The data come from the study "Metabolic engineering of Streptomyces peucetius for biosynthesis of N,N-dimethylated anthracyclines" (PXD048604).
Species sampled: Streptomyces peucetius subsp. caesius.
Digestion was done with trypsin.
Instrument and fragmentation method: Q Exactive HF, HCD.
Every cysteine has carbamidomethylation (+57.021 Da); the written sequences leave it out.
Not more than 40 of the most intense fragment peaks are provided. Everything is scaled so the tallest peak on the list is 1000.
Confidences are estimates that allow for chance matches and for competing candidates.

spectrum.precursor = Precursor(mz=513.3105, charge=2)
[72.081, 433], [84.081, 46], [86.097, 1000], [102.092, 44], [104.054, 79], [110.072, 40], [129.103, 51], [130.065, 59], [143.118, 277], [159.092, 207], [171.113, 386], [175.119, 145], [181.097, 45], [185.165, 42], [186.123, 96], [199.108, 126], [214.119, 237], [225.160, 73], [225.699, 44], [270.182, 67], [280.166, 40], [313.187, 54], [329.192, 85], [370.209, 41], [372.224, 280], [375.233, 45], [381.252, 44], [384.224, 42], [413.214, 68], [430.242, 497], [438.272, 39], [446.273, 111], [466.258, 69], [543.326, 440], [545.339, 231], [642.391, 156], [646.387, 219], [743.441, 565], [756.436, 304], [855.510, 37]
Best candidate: GLVNVLPTGR [near certain, 99%]
Modifications: none; Molecular formula: C45H80N14O13; Mass error: +3.4 ppm; Bonds covered: 6 of 9; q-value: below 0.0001; Organism: Streptomyces peucetius
Assigned peaks:
mz,ion
72.08,immonium V
86.10,immonium L/I
143.12,a_2
171.11,b_2
175.12,y_1
181.10,internal PT-18
186.12,internal VN-28
199.11,internal PT
214.12,internal VN
270.18,b_3
313.19,y_6-17^2
370.21,y_7-17^2
384.22,b_4
413.21,y_4-17
430.24,y_4
543.33,y_5
642.39,y_6
756.44,y_7
855.51,y_8